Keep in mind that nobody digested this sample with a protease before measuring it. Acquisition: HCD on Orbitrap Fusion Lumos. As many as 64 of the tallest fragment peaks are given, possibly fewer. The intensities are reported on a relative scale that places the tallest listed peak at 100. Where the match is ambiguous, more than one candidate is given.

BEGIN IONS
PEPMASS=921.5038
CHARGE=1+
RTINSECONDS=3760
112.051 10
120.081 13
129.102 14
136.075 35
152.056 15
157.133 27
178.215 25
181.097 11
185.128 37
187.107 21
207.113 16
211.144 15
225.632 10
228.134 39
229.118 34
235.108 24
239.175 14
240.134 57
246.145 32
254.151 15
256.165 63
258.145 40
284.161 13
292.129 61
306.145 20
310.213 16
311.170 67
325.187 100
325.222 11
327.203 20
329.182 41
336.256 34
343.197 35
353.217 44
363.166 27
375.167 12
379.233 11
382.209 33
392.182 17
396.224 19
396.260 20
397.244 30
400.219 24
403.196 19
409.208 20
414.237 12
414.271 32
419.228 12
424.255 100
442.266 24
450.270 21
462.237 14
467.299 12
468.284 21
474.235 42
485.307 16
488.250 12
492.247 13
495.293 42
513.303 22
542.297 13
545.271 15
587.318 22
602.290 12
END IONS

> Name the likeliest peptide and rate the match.
ALASVAYQV, probability 99%

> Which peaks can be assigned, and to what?
b4-H2O 325.187
b5-H2O 424.255
b3 256.165
ASV-H2O internal 240.134
b6-H2O 495.293
ASVA internal 329.182
ASV internal 258.145
y2-H2O 228.134
b2 185.128
imm Y 136.075
b4 343.197
a5 414.271
y2 246.145
a2 157.133
AYQ internal 363.166
b5 442.266
b6 513.303
y3 409.208
a6 485.307
y4-H2O 462.237

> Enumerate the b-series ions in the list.
b2, b3, b4, b5 and b6.

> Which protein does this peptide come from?
ABI gene family member 3 (ABI3, Q9P2A4), residues 57 to 65.

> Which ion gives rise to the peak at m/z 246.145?
The annotation at m/z 246.145 is y2, which stands for the last 2 residues (QV), charge 1+.